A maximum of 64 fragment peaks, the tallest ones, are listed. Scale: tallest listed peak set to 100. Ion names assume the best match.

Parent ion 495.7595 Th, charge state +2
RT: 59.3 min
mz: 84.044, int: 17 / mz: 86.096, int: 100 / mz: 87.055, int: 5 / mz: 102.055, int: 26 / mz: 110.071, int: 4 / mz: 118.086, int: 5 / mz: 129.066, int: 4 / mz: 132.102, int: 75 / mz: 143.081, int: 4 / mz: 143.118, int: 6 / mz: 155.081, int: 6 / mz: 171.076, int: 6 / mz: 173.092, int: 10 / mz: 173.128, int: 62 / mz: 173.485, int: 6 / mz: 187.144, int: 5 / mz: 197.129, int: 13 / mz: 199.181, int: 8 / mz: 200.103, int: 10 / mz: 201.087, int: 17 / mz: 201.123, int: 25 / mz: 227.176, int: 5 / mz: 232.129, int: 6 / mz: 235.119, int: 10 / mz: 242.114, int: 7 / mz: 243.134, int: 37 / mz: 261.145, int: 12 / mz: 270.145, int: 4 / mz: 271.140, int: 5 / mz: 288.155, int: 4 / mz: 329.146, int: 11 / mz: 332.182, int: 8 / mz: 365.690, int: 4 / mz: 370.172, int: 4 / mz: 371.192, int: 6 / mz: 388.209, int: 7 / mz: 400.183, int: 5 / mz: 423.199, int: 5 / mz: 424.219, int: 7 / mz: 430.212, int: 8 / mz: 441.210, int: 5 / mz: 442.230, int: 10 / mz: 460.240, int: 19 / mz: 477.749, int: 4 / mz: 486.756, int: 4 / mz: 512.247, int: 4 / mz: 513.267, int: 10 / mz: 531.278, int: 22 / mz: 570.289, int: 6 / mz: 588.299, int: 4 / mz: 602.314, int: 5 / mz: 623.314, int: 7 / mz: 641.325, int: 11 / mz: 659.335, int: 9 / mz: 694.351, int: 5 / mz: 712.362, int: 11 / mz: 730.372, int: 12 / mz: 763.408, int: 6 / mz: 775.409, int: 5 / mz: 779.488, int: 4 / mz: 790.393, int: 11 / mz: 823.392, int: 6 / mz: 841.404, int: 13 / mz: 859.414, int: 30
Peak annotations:
ion	m/z
y1	132.102
y2	261.145
y3	332.182
y7	602.314
y9	790.393
b2	201.123
b3	288.155
b5	460.240
b6	531.278
b7	588.299
b8	659.335
b9	730.372
b10	859.414
y2-18	243.134
b3-18	270.145
b4-18	371.192
b5-18	442.230
b6-18	513.267
b7-18	570.289
b8-18	641.325
b9-18	712.362
b10-18	841.404
a2	173.128
precursor-18^2+	486.756
int. AG	129.066
int. AA	143.081
int. TA-18	155.081
int. TA	173.092
int. AAG	200.103
int. AE	201.087
int. AAGA	271.140
int. GAAE	329.146
immonium E-18	84.044
immonium L/I	86.096
immonium E	102.055
Likeliest peptide: SLSTAAGAAEL - 99%
Share of listed intensity explained: 78%
Bond coverage: 9 of 10
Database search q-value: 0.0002
Protein: Interferon regulatory factor 2-binding protein 2 (IRF2BP2, Q7Z5L9)
Taxon: Homo sapiens
Measured neutral mass: 989.504 Da

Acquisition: Origin (species): Homo sapiens. Experimental condition: run type: fraction series; strain: SK-N-MC expressing HLA-A*02:01; material: cells; health: Ewing sarcoma; treatment: interferon gamma; dose: 100 IU/mL; time: 24 h; extract: HLA class I peptides (bb7.2 immunoprecipitation); fraction: 6. The spectra come from peptides that were not subjected to protease digestion. Acquired on Orbitrap Fusion with HCD.